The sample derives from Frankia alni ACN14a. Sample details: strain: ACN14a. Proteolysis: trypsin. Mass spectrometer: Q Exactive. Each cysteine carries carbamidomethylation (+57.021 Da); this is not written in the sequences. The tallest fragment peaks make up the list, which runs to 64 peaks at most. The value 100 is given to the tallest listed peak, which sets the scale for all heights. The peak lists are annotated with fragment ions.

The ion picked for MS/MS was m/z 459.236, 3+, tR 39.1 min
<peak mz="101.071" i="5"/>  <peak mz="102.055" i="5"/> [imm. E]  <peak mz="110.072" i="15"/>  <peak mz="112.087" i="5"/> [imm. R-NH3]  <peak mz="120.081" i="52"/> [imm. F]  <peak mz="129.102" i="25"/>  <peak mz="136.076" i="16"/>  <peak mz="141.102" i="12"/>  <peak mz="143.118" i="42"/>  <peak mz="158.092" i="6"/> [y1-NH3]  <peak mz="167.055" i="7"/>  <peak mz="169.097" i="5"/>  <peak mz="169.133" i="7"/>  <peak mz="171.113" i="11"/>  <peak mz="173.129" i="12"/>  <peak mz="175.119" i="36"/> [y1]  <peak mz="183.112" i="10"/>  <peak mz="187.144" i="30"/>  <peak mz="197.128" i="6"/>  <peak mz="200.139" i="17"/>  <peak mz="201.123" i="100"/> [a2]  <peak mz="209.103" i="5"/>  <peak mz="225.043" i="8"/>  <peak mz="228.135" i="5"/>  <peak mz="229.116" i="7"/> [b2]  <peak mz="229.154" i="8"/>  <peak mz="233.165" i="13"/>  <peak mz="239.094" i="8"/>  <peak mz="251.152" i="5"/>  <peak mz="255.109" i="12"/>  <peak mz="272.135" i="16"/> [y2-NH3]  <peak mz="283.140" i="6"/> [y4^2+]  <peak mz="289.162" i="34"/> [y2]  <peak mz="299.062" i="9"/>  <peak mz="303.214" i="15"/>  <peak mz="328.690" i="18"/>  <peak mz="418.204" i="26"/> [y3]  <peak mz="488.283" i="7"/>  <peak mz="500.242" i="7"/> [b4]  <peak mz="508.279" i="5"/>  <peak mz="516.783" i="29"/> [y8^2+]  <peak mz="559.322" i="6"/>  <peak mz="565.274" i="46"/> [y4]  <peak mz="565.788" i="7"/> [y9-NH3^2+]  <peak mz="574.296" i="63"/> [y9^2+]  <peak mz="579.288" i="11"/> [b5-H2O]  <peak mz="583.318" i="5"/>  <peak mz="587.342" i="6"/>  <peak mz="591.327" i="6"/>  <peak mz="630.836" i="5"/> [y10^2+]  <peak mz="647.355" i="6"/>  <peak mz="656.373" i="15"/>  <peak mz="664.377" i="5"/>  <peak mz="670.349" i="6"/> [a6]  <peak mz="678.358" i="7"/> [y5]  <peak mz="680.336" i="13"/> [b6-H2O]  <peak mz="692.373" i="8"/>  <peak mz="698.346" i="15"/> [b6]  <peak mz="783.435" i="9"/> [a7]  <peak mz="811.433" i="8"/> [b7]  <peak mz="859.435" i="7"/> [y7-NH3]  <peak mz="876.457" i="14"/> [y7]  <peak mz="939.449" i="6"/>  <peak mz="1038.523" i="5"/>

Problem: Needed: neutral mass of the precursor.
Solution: Result 1374.686 Da; calc: (m/z − 1.00728) × 3.

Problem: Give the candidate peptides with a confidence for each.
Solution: DLDRPTLFENR
Confidence in the match: 0.99
Next best: nothing close

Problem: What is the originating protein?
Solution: HTH-type transcriptional regulator (FRAAL1491, Q0RQM7), residues 204 to 214.

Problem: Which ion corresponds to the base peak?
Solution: What appears at m/z 201.123 is a2, namely the first 2 residues (DL), charge 1+, minus CO.